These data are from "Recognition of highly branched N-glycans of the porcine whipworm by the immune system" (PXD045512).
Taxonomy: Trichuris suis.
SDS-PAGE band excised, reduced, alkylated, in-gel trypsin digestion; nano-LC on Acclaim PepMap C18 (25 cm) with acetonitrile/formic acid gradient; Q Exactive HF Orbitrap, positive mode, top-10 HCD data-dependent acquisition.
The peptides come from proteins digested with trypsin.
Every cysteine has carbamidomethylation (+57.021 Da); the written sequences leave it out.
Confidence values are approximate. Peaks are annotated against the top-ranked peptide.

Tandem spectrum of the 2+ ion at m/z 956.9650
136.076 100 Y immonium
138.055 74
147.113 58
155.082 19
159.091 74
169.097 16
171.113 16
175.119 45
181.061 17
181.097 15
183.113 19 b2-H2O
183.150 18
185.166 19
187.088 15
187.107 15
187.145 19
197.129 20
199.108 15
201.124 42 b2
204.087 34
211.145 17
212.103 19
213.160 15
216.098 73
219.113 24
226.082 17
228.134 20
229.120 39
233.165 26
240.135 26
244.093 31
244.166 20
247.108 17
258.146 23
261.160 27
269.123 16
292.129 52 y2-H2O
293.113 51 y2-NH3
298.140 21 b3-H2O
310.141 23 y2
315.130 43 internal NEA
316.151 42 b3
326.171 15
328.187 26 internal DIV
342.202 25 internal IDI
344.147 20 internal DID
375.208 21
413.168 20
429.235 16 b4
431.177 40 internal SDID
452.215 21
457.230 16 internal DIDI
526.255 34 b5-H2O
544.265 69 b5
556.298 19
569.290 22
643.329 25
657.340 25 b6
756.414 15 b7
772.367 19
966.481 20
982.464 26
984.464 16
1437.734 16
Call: LSDIDIVEVNEAFASQY, high
Mods: none
Elemental formula: C85H129N19O31
Error: +2.7 ppm
Intensity explained: 37%
Cleavages seen: 7 of 16
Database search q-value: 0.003
Protein match: Acetyl-CoA C-acetyltransferase (M513_10372, A0A085NEL3)
Protein positions: 310-326
Protein's organism: Trichuris suis
Measured neutral mass: 1911.915 Da
Termini: one end was not made by the enzyme